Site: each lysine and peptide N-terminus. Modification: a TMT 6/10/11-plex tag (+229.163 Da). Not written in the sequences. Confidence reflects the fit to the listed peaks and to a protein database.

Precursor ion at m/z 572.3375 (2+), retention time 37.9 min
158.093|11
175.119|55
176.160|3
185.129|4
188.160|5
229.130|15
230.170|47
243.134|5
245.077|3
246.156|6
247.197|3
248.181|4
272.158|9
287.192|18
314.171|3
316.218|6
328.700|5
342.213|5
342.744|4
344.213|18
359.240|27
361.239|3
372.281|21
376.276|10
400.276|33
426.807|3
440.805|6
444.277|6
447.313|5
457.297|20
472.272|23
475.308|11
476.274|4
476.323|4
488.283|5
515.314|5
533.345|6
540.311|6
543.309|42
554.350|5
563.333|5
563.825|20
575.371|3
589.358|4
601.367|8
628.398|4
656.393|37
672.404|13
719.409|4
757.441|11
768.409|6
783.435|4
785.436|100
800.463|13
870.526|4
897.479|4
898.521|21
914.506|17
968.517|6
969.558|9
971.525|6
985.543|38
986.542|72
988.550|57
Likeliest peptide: NQALEIAR, probability 99%
Mods: only the fixed ones | Calculated mass: 1142.6611 Da | Precursor error: -0.5 ppm | Explained intensity: 57% | Bond coverage: 7 of 7 | Organism: Drosophila melanogaster | Neutral mass: 1142.660 Da
Assignments: 175.119: y1, 246.156: y2, 359.240: y3, 488.283: y4, 601.367: y5, 672.404: y6, 800.463: y7, 344.213: b1, 472.272: b2, 543.309: b3, 656.393: b4, 785.436: b5, 898.521: b6, 969.558: b7, 158.093: y1-NH3, 229.130: y2-NH3, 342.213: y3-NH3, 783.435: y7-NH3, 768.409: b5-NH3, 316.218: a1, 444.277: a2, 515.314: a3, 628.398: a4, 757.441: a5, 870.526: a6, 563.333: precursor-H2O^2+, 563.825: precursor-NH3^2+, 185.129: int. AL, 243.134: int. LE, 314.171: int. ALE, 230.170: intact tag

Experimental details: organism=Drosophila melanogaster. Sample conditions: run type: fraction series; strain: w1118; material: thorax (skeletal muscle), male; mixed conditions: age 1 week and 8 weeks; fraction: 12. Proteins were cut into peptides with trypsin. Setup: Orbitrap Fusion, HCD.